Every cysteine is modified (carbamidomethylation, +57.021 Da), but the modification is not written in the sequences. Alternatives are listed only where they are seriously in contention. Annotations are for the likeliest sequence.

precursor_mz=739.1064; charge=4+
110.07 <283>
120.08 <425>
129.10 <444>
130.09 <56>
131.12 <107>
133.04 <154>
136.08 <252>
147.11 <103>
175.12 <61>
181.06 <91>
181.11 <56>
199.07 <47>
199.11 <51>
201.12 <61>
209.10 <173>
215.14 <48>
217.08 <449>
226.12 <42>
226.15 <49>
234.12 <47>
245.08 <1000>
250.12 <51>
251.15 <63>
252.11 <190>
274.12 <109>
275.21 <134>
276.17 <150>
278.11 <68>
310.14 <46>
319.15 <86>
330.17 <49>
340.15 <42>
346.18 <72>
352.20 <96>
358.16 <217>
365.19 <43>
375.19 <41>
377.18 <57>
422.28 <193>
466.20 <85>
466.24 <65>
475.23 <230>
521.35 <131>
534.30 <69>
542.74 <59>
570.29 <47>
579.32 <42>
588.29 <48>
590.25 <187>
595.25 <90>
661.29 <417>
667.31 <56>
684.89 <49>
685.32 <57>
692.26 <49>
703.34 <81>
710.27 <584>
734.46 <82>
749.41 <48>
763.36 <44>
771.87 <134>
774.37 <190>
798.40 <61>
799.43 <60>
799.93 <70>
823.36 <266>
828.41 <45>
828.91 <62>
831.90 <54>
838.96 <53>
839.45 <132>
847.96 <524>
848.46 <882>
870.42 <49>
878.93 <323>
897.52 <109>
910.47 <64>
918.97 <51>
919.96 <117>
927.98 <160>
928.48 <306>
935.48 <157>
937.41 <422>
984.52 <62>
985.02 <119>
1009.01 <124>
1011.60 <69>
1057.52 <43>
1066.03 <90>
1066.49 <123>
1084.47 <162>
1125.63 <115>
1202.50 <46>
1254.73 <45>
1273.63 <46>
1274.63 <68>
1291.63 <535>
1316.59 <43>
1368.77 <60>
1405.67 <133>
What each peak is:
y1 175.12
y3 346.18
y4 475.23
y5 590.25
y6 661.29
y7 774.37
y9 1066.49
y11 1291.63
y12 1405.67
y12++ 703.34
y13++ 771.87
y14++ 828.41
y15++ 878.93
y16++ 935.48
y18++ 1066.03
b2 209.10
b4 466.20
b5 595.25
b6 710.27
b7 823.36
b8 937.41
b9 1084.47
b9++ 542.74
b14++ 831.90
y13-NH3++ 763.36
y15-NH3++ 870.42
y18-NH3++ 1057.52
b3-H2O 319.15
b6-H2O 692.26
a2 181.11
int(LT) 215.14
int(PK) 226.15
int(LH) 251.15
int(HN) 252.11
int(TLH) 352.20
int(LHN) 365.19
int(TLHN) 466.24
H immonium 110.07
F immonium 120.08
Y immonium 136.08
y14++ isotope 828.91
Top candidate: HAQEEDINFLTLHNPKEYIADENGR
Estimated probability: 50%
Alternatives: HAQEEDINFLTLHNPKEYLADENGR, probability 50%
These differ only by I and L, which have the same mass.
Further peaks fit a co-eluting peptide: DELCPTENKDIYNVVFKK, charge 3, m/z 738.03; its peaks: y1 147.11, b2 245.08, y2 275.21, b3 358.16, y3 422.28, y4 521.35, y6 734.46, y7 897.52, y9 1125.63, b10 1202.50

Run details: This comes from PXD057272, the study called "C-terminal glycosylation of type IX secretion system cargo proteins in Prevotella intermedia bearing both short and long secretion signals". Source organism: Prevotella intermedia ATCC 25611 = DSM 20706. Recorded for this sample: strain: ATCC 25611; medium: brain-heart infusion and tryptic soy broth with hemin, vitamin K and cysteine; time: 24 h growth. Enzyme used for proteolysis: trypsin. Recorded on Orbitrap Fusion Lumos.